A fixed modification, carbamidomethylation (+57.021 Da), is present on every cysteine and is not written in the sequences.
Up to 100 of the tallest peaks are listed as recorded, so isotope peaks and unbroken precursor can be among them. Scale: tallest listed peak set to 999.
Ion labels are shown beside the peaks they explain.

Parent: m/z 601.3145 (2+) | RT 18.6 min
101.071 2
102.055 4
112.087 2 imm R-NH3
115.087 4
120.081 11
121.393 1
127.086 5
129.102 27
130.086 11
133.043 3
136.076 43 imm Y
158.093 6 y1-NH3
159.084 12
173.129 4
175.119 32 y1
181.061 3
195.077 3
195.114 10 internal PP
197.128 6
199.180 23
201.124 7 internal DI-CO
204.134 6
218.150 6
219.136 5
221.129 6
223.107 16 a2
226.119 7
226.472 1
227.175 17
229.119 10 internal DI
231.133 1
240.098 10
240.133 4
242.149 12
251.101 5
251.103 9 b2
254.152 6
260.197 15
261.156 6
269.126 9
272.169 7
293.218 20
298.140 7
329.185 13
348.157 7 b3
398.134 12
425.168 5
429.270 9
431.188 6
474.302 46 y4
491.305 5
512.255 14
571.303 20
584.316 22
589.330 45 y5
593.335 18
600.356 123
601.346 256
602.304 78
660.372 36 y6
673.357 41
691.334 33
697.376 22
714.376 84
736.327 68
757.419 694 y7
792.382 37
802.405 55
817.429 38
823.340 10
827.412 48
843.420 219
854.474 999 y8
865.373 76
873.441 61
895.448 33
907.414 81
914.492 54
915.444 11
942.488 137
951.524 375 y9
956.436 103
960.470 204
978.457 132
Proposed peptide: YSPPPADIVSR
Assignment confidence: near certain, 99%
Competing matches: none in contention
Molecular formula: C54H84N14O17
Calculated mass: 1200.6139 Da
Backbone bonds with an ion: 7 of 10
Protein's organism: Chlamydomonas reinhardtii

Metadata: The sample is from Chlamydomonas reinhardtii. The sample: material: cells, membrane-enriched pellet; treatment: UV-B; time: 16 h; medium: High Salt Medium. Proteins were subjected to digestion with trypsin. The experiment used Q Exactive HF as its mass spectrometer.